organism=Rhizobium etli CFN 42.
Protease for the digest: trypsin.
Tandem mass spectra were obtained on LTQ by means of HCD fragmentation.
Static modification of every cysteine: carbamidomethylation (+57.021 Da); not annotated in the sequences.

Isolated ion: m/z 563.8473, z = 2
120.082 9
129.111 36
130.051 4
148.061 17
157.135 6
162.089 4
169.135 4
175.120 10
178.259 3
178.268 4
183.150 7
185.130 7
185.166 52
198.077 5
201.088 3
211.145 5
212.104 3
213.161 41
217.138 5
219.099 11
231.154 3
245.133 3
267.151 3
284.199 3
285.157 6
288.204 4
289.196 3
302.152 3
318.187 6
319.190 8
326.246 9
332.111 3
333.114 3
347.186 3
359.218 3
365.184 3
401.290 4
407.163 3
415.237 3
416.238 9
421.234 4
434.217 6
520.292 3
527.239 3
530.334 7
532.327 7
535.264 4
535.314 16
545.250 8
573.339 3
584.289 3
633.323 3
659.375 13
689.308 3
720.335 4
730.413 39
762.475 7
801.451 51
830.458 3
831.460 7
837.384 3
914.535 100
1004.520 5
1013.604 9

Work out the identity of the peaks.
internal-LA-CO 157.14 | y1 175.12 | internal-LA 185.13 | a2 185.17 | internal-AE 201.09 | b2 213.16 | internal-VLA 284.20 | y2 288.20 | b3 326.25 | y3 401.29 | y4 530.33 | y5 659.38 | y6 730.41 | y7 801.45 | y8 914.54 | y9 1013.60

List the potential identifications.
1. IVLAAEELLR (prob. 99%)

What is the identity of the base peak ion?
mz=914.535; ion=y8; description=the last 8 residues (LAAEELLR), charge 1+